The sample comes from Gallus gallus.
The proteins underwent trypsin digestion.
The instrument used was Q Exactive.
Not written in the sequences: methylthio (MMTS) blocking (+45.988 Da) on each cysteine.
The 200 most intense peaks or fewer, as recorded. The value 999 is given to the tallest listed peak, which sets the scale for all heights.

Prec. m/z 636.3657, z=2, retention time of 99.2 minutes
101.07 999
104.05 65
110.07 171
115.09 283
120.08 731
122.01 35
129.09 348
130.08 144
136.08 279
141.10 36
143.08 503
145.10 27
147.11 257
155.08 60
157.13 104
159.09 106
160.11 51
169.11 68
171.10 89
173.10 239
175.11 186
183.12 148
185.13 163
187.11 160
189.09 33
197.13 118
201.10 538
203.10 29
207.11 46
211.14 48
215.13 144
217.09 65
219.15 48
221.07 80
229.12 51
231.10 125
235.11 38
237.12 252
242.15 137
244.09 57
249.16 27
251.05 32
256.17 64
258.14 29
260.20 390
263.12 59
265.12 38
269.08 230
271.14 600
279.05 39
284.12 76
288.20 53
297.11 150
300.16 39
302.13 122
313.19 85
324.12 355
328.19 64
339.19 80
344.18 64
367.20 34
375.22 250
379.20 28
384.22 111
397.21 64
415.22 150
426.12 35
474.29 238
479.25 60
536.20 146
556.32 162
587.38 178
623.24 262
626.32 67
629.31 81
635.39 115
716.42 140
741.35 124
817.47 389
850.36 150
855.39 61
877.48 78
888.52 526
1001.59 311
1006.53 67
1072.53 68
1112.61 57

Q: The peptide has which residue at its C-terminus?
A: K (lysine).

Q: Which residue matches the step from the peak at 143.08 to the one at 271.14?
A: A difference of 128.06 is observed; it matches glutamine (Q), residue mass 128.06.

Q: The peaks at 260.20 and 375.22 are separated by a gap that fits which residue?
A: For a gap of 115.02, the match is aspartate (D), with residue mass 115.03.

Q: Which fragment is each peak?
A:
| m/z | ion |
|---|---|
| 147.11 | y1 |
| 260.20 | y2 |
| 375.22 | y3 |
| 474.29 | y4 |
| 587.38 | y5 |
| 716.42 | y6 |
| 817.47 | y7 |
| 1001.59 | y9 |
| 143.08 | b2 |
| 271.14 | b3 |
| 384.22 | b4 |
| 1112.61 | y10-NH3 |
| 556.32 | y10-H2O++ |
| 367.20 | b4-NH3 |
| 115.09 | a2 |
| 284.12 | int ATE-H2O |
| 302.13 | int ATE |
| 313.19 | int AQL |
| 328.19 | int IVD |
| 344.18 | int TEI |
| 415.22 | int LATE |
| 101.07 | imm(Q) |

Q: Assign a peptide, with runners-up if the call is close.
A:
#1 AAQLATEIVDLK - high